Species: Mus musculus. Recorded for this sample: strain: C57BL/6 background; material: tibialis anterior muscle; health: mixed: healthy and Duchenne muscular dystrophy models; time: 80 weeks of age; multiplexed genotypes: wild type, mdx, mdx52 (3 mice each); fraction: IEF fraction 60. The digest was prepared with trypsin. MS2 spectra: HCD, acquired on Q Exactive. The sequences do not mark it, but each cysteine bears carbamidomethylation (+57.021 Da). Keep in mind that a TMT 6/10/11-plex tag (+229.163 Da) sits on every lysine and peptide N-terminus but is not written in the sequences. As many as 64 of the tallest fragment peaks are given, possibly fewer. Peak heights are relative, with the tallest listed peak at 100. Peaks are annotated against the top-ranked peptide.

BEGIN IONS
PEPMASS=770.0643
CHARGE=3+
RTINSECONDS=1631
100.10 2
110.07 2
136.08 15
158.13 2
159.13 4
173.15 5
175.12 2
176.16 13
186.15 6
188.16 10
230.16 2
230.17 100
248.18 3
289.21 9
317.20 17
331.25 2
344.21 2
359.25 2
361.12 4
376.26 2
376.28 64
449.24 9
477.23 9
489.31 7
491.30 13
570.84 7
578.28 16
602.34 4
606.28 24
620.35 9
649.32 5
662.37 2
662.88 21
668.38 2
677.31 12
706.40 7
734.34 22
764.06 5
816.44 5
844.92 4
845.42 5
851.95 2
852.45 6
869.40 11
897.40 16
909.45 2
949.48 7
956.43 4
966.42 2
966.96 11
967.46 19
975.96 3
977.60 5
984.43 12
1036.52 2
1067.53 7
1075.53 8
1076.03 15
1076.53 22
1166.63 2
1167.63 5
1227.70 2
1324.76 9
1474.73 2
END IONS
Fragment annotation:
y1 +K: 376.28
y2 +D: 491.30
y3 +E: 620.35
y4 +K: 977.60
y4²⁺: 489.31
y5²⁺ +Y: 570.84
y6 +S: 1227.70
y7 +P: 1324.76
y7²⁺: 662.88
y8²⁺ +S: 706.40
y10²⁺ +GY: 816.44
y11²⁺ +A: 851.95
b1 +S: 317.20
b2 +C: 477.23
b3 +E: 606.28
b4 +A: 677.31
b5 +G: 734.34
b6 +Y: 897.40
b7 +S: 984.43
b11²⁺: 844.92
b12²⁺ +E: 909.45
b13²⁺ +D: 966.96
y1-NH3: 359.25
y3-H2O: 602.34
b7-H2O: 966.42
a1: 289.21
a2: 449.24
a3: 578.28
a4: 649.32
a6: 869.40
a7: 956.43
precursor-H2O³⁺: 764.06
int. CEA: 361.12
int. PSYKED: 949.48
imm(Y): 136.08
tag ion: 230.17
b11²⁺ iso1: 845.42
b13²⁺ iso1: 967.46
Assignment: SCEAGYSPSYKEDK, probability 99%
Calculated monoisotopic mass: 2307.1661 Da; Precursor error: +2.1 ppm; Share of listed intensity explained: 79%; Source protein: Cathepsin B (Ctsb, P10605); Position in protein: 210-223; Precursor neutral mass: 2307.171 Da; Residues the ladder does not order: none